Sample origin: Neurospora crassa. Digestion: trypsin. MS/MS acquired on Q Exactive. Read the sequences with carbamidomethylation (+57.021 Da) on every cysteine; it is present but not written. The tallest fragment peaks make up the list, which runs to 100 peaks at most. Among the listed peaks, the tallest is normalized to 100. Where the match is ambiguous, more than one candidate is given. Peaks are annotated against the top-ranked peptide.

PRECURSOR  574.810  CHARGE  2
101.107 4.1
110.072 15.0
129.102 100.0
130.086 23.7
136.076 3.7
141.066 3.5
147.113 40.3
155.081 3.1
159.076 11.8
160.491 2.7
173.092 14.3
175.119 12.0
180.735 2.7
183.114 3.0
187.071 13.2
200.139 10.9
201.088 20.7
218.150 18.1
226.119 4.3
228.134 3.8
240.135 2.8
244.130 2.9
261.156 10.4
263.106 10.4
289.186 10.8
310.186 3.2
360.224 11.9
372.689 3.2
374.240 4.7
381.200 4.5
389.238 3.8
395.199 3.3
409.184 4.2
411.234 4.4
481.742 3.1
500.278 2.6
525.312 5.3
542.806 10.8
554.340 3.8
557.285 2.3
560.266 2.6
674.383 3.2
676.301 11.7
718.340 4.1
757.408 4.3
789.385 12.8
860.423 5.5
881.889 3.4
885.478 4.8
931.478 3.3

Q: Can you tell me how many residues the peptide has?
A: Residue count: 11.

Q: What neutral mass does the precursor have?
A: With 1.00728 as the proton mass, (m/z − 1.00728) × 2 = 1147.605 Da.

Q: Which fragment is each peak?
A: 147.113 [y1 +K], 218.150 [y2 +A], 289.186 [y3 +A], 360.224 [y4 +A], 674.383 [y7 +SNI], 200.139 [b2 +KA], 676.301 [b6], 789.385 [b7 +I], 395.199 [b7^2+], 860.423 [b8 +A], 931.478 [b9 +A], 129.102 [y1-18], 130.086 [y1-17], 885.478 [y9-64], 183.114 [b2-17], 310.186 [b3-18], 411.234 [b4-64], 101.107 [a1], 542.806 [parent-64^2+]

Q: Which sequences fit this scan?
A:
1. KAQM(ox)SNIAAAK, near certain, 99%

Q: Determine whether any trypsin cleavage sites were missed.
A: The count is 1, after K1.

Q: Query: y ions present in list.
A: y1, y2, y3, y4 and y7.

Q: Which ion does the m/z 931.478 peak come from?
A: At m/z 931.478: b9, corresponding to the first 9 residues (KAQMSNIAA), charge 1+.

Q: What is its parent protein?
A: T-complex protein 1 subunit gamma (NCU01843, F5HG81), residues 20 to 30.